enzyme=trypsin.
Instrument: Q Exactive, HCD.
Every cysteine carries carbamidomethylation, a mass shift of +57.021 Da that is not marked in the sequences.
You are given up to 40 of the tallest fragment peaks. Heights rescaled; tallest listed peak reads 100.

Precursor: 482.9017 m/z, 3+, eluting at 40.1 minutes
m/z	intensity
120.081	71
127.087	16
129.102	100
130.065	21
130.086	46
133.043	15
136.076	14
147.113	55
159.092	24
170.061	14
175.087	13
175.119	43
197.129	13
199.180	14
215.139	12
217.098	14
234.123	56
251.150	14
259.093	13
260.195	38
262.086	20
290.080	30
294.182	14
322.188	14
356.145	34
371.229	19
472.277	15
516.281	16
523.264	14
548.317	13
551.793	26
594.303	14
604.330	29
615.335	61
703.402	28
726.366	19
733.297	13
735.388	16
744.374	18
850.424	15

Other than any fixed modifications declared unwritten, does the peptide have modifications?
No modification to report.

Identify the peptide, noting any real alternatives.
{"VCEWKEPEELK": "99%"}

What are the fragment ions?
129.102  y1-H2O
130.086  y1-NH3
133.043  immonium C(cam)
147.113  y1
159.092  immonium W
260.195  y2
356.145  int. EPE
371.229  y3-H2O
594.303  y9++
615.335  y5
726.366  y6-H2O
744.374  y6

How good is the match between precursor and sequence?
Calculated m/z: 482.9026; error: -1.9 ppm.